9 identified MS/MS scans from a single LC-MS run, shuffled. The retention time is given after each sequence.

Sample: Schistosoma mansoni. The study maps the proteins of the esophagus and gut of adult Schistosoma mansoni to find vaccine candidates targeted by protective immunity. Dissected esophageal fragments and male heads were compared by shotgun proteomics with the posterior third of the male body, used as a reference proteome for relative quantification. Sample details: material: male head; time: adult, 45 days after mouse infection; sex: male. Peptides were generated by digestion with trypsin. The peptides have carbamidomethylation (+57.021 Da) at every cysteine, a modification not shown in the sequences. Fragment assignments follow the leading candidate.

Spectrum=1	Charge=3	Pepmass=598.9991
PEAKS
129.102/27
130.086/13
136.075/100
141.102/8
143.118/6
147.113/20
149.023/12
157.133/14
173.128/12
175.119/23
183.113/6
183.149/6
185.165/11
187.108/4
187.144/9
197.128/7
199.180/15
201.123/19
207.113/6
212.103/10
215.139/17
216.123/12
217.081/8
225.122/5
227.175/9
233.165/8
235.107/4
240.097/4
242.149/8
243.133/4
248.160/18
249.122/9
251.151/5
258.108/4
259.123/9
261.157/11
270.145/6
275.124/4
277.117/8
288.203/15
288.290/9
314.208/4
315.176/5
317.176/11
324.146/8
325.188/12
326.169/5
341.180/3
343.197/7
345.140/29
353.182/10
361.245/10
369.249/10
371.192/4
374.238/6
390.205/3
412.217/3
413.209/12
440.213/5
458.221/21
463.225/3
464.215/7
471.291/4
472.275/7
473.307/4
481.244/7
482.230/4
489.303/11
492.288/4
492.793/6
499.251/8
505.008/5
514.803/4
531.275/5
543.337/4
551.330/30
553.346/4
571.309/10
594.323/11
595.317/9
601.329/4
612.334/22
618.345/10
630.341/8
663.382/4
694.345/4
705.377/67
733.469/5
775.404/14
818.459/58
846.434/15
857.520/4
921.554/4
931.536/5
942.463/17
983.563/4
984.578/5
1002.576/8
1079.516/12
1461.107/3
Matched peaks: 129.102 [y1-H2O], 130.086 [y1-NH3], 136.075 [Imm-Y], 147.113 [y1], 173.128 [LS-CO internal], 183.113 [LS-H2O internal], 187.144 [TL-CO internal], 197.128 [TL-H2O internal], 199.180 [II-CO internal], 201.123 [LS internal], 207.113 [YA-CO internal], 212.103 [b2-H2O], 215.139 [TL internal], 217.081 [SE internal], 227.175 [II internal], 235.107 [YA internal], 240.097 [EQ-H2O internal], 242.149 [QL internal], 248.160 [y2], 258.108 [EQ internal], 314.208 [IIS internal], 325.188 [b3-H2O], 326.169 [b3-NH3], 343.197 [b3], 345.140 [SEQ internal], 353.182 [EQL-H2O internal], 361.245 [y3], 371.192 [EQL internal], 412.217 [b4-H2O], 458.221 [ISEQ internal], 471.291 [y4-H2O], 472.275 [y4-NH3], 489.303 [y4], 492.793 [y9-H2O^2], 499.251 [b5-H2O], 612.334 [b6-H2O], 618.345 [y5], 630.341 [b6], 705.377 [y6], 775.404 [b7-H2O], 818.459 [y7], 846.434 [b8-H2O], 931.536 [y8], 984.578 [y9-H2O], 1002.576 [y9]
Ranked matches:
- QTLSSLYAIISEQLTK: 0.99
Recorded at 191.1 min

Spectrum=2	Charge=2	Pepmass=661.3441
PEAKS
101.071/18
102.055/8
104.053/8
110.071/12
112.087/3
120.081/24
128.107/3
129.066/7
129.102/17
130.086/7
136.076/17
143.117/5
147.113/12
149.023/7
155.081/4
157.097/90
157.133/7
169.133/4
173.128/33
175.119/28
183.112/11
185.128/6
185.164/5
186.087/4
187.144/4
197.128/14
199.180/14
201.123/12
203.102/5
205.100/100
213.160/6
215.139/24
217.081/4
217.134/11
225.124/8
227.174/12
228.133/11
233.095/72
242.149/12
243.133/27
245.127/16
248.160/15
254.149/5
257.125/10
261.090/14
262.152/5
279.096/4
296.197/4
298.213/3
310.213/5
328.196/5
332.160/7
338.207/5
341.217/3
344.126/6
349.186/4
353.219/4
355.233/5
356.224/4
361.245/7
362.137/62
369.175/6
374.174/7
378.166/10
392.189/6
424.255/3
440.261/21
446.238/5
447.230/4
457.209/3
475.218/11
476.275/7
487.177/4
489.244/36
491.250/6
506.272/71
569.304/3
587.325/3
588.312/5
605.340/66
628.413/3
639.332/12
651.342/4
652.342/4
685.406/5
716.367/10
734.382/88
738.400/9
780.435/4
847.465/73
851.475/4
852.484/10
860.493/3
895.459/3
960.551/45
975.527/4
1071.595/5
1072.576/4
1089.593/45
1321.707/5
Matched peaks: 102.055 [Imm-E], 104.053 [Imm-M], 112.087 [Imm-R-NH3], 120.081 [Imm-F], 169.133 [VP-CO internal], 175.119 [y1], 197.128 [VP internal], 199.180 [LI-CO internal], 205.100 [a2], 215.139 [EL-CO internal], 225.124 [EL-H2O internal], 227.174 [LI internal], 233.095 [b2], 243.133 [EL internal], 245.127 [y2-NH3], 261.090 [ME internal], 262.152 [y2], 332.160 [PFS internal], 344.126 [b3-H2O], 362.137 [b3], 374.174 [MEL internal], 392.189 [y3-NH3], 447.230 [a4], 457.209 [b4-H2O], 475.218 [b4], 489.244 [y4-NH3], 506.272 [y4], 587.325 [y5-H2O], 605.340 [y5], 652.342 [prec-H2O^2], 716.367 [y6-H2O], 734.382 [y6], 847.465 [y7], 895.459 [b8-H2O], 960.551 [y8], 1072.576 [y9-NH3], 1089.593 [y9]
Ranked matches:
- TMELIEVPFSR: 0.99
Recorded at 135.8 min

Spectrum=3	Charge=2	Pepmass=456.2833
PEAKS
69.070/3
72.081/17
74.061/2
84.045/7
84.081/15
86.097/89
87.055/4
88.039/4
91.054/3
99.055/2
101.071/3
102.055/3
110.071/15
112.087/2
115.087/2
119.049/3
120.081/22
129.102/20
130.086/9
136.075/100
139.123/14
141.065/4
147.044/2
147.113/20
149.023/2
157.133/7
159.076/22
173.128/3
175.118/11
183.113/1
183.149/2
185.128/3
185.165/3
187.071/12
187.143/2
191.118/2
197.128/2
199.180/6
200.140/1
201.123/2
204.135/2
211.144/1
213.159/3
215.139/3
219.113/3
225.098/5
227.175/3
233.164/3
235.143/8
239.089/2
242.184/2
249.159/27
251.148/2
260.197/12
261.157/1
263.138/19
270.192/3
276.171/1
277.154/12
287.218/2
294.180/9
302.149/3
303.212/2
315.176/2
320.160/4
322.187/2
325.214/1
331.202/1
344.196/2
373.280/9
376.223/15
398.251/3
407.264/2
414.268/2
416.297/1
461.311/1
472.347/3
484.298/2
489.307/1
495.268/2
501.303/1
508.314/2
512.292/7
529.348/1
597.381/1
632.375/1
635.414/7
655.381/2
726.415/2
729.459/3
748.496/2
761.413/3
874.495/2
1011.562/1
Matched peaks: 72.081 [Imm-V], 84.081 [Imm-K-NH3], 86.097 [Imm-L/I], 129.102 [y1-H2O], 130.086 [y1-NH3], 136.075 [Imm-Y], 147.113 [y1], 185.165 [VL-CO internal], 199.180 [LL-CO internal], 213.159 [VL internal], 227.175 [LL internal], 235.143 [YV-CO internal], 242.184 [y2-H2O], 249.159 [a2], 260.197 [y2], 263.138 [YV internal], 277.154 [b2], 373.280 [y3], 376.223 [LYV internal], 472.347 [y4], 489.307 [LYVL internal], 635.414 [y5], 748.496 [y6]
Ranked matches:
- YLYVLLK: 0.99
Probably co-isolated: DAAFTIFK [z=2] - 187.071 [b2], 294.180 [y2], 407.264 [y3], 508.314 [y4], 655.381 [y5], 726.415 [y6]
Recorded at 99.6 min

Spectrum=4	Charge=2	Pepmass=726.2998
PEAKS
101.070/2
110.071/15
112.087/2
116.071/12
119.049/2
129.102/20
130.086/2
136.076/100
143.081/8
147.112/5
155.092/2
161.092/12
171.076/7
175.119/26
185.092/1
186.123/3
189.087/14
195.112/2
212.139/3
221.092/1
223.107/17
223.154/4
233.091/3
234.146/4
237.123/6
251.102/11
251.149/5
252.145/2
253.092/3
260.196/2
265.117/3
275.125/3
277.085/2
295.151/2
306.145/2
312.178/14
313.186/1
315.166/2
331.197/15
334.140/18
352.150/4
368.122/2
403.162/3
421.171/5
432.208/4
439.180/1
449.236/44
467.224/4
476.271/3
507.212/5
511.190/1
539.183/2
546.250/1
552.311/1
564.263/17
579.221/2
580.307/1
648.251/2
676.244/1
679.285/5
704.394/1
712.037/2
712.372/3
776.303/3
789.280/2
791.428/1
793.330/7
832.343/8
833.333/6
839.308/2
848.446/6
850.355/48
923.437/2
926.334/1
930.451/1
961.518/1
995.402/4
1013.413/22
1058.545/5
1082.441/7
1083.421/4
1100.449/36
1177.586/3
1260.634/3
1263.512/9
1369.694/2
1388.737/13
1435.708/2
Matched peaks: 110.071 [Imm-H], 112.087 [Imm-R-NH3], 136.076 [Imm-Y], 161.092 [a2], 171.076 [b2-H2O], 175.119 [y1], 189.087 [b2], 221.092 [YG internal], 223.107 [YS-CO internal], 233.091 [YS-H2O internal], 237.123 [TY-CO internal], 251.102 [YS internal], 253.092 [DH internal], 265.117 [TY internal], 275.125 [HH internal], 295.151 [y2-NH3], 312.178 [y2], 334.140 [b3-H2O], 352.150 [b3], 368.122 [DDH internal], 421.171 [b4-H2O], 432.208 [y3-NH3], 439.180 [b4], 449.236 [y3], 507.212 [y8^2], 546.250 [y4-H2O], 564.263 [y4], 679.285 [y5], 776.303 [y6-NH3], 793.330 [y6], 832.343 [y7-H2O], 833.333 [y7-NH3], 850.355 [y7], 995.402 [y8-H2O], 1013.413 [y8], 1082.441 [y9-H2O], 1083.421 [y9-NH3], 1100.449 [y9], 1263.512 [y10]
Ranked matches:
- STYSYGNDDHHR: 0.99
Probably co-isolated: KM[+15.9949]ESLGSTSGKPSK [z=2] - 147.112 [y1], 234.146 [y2], 331.197 [y3], 704.394 [y7], 791.428 [y8], 848.446 [y9]
Recorded at 14.2 min

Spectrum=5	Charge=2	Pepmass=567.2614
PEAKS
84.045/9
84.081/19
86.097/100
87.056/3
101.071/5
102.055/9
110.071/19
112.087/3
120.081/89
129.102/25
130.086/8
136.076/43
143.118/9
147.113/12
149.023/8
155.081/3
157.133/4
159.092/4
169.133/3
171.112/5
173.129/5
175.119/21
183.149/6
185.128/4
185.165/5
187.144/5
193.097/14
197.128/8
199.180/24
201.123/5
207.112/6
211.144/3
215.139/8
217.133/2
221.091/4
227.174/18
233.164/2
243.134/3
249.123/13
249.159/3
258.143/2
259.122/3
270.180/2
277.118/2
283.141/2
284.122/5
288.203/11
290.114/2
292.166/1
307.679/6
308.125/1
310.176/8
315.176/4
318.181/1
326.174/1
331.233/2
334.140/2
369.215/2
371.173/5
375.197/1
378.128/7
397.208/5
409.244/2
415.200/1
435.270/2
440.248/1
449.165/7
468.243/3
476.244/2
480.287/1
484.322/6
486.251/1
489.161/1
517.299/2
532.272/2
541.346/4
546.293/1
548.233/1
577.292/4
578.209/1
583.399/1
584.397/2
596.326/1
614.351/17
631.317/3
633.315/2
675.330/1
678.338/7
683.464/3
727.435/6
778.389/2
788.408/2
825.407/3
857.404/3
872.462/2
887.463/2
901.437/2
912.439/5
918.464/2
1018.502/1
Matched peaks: 84.045 [Imm-E-H2O], 84.081 [Imm-K-NH3], 102.055 [Imm-E], 120.081 [Imm-F], 129.102 [y1-H2O], 130.086 [y1-NH3], 136.076 [Imm-Y], 147.113 [y1], 249.123 [a2], 277.118 [b2], 292.166 [y2-H2O], 310.176 [y2], 318.181 [FAV internal], 334.140 [DFA internal], 378.128 [DDF internal], 409.244 [y3], 449.165 [DDFA internal], 489.161 [b4-H2O], 857.404 [y7]
Ranked matches:
- FEDDFAVYK: 0.99
Recorded at 88.0 min

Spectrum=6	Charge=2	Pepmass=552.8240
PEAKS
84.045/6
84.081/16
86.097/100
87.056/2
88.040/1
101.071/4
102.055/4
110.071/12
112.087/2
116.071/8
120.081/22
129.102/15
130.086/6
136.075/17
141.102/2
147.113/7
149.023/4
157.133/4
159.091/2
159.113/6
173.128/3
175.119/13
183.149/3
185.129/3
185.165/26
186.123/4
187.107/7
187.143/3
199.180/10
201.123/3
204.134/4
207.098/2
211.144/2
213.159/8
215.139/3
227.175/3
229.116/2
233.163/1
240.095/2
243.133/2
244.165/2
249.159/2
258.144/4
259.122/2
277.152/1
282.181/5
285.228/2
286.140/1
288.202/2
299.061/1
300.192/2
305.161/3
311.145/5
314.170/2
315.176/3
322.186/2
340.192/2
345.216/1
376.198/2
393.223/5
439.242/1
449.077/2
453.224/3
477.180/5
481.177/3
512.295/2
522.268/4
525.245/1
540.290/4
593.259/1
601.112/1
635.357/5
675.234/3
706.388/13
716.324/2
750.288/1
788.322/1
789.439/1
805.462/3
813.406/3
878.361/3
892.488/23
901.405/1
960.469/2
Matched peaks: 84.045 [Imm-E-H2O], 86.097 [Imm-L/I], 102.055 [Imm-E], 112.087 [Imm-R-NH3], 120.081 [Imm-F], 157.133 [AL-CO internal], 159.113 [VS-CO internal], 175.119 [y1], 185.129 [AL internal], 185.165 [a2], 187.107 [VS internal], 213.159 [b2], 215.139 [LE-CO internal], 243.133 [LE internal], 258.144 [SVA internal], 282.181 [b3-H2O], 300.192 [b3], 305.161 [y2-NH3], 314.170 [ALE internal], 322.186 [y2], 376.198 [y3-NH3], 393.223 [y3], 522.268 [y4], 635.357 [y5], 706.388 [y6], 805.462 [y7], 892.488 [y8]
Ranked matches:
- LVSVALEAFR: 0.99
Recorded at 110.3 min

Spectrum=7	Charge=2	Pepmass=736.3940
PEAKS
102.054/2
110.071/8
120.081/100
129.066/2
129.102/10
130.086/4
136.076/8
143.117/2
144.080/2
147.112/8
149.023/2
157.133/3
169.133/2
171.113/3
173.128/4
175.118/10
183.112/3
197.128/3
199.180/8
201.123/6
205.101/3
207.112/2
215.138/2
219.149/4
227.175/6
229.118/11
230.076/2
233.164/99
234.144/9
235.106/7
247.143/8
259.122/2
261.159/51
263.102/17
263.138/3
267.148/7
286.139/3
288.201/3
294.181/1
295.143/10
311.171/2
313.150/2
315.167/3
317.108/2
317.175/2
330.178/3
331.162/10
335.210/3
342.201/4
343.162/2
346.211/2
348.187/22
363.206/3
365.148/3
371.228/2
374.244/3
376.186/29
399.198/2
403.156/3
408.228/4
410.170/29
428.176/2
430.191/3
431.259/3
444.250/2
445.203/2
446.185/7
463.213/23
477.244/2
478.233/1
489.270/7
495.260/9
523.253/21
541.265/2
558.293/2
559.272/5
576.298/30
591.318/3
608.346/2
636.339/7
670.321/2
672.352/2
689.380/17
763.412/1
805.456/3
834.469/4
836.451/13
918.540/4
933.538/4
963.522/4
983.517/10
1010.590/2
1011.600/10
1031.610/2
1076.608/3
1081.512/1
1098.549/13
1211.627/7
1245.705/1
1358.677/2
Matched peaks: 120.081 [Imm-F], 129.102 [y1-H2O], 130.086 [y1-NH3], 147.112 [y1], 199.180 [IL-CO internal], 201.123 [ID-CO internal], 227.175 [IL internal], 229.118 [ID internal], 230.076 [DN internal], 233.164 [a2], 234.144 [y2], 235.106 [DF-CO internal], 261.159 [b2], 263.102 [DF internal], 267.148 [FF-CO internal], 295.143 [FF internal], 317.108 [DNS internal], 330.178 [y3-H2O], 331.162 [y3-NH3], 342.201 [ILD internal], 343.162 [LDN internal], 348.187 [y3], 374.244 [b3], 376.186 [FID internal], 408.228 [FFI internal], 410.170 [DFF internal], 430.191 [LDNS internal], 445.203 [y4-H2O], 446.185 [y4-NH3], 463.213 [y4], 489.270 [b4], 523.253 [FIDF internal], 541.265 [y9-NH3^2], 558.293 [y5-H2O], 559.272 [y5-NH3], 576.298 [y5], 608.346 [a5], 636.339 [b5], 672.352 [y6-NH3], 689.380 [y6], 836.451 [y7], 983.517 [y8], 1081.512 [y9-NH3], 1098.549 [y9], 1211.627 [y10]
Ranked matches:
- IFIDFFILDNSK: 0.99
Recorded at 192.1 min

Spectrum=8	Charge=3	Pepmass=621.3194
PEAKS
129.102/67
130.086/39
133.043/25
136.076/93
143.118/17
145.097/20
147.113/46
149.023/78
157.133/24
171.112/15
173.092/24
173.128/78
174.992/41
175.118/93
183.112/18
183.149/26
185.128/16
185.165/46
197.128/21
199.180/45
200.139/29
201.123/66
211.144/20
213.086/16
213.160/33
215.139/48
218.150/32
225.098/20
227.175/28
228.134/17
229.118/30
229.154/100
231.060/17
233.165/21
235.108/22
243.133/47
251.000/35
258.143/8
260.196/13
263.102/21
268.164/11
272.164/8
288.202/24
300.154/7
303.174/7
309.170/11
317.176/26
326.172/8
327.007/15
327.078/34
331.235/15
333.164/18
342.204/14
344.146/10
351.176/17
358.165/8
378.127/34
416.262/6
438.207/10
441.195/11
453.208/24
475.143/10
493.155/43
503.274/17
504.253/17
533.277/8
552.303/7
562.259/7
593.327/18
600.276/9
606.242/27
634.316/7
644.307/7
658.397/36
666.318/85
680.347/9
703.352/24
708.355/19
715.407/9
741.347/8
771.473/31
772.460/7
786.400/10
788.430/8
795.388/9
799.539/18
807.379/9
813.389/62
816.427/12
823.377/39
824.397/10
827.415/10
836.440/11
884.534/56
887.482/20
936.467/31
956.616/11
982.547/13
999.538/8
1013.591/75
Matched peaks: 129.102 [y1-H2O], 130.086 [y1-NH3], 147.113 [y1], 200.139 [y2-H2O], 201.123 [y2-NH3], 218.150 [y2], 331.235 [y3], 333.164 [b3-H2O], 351.176 [b3], 438.207 [b4], 533.277 [b5-H2O], 593.327 [y5], 666.318 [b6], 708.355 [y6], 795.388 [b7-H2O], 813.389 [b7], 823.377 [y7], 936.467 [y8]
Ranked matches:
- NVHSLDFILDDFDIAK: 0.90
Recorded at 172.5 min

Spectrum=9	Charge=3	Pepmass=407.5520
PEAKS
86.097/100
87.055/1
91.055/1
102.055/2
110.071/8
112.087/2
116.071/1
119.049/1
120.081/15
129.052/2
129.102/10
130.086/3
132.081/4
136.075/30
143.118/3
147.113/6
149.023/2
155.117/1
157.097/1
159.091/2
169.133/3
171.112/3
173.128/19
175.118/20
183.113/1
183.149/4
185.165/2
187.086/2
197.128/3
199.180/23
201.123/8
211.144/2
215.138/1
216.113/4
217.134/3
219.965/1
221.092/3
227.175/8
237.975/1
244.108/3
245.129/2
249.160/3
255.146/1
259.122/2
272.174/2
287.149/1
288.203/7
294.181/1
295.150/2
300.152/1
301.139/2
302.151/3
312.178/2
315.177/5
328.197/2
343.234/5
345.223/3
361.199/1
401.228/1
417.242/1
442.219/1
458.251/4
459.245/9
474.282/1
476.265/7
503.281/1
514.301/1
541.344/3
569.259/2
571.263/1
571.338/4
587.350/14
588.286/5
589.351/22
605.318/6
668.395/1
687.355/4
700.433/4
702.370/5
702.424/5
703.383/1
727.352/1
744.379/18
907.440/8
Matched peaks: 86.097 [Imm-L/I], 102.055 [Imm-E], 110.071 [Imm-H], 112.087 [Imm-R-NH3], 120.081 [Imm-F], 129.102 [GV-CO internal], 136.075 [Imm-Y], 157.097 [GV internal], 173.128 [a2], 175.118 [y1], 183.113 [b2-H2O], 201.123 [b2], 221.092 [YG internal], 295.150 [y2-NH3], 312.178 [y2], 442.219 [y3-NH3], 459.245 [y3], 571.263 [y4-NH3], 588.286 [y4], 687.355 [y5], 727.352 [y6-NH3], 744.379 [y6], 907.440 [y7]
Ranked matches:
- LSLYGVEFHR: 0.99
Recorded at 93.6 min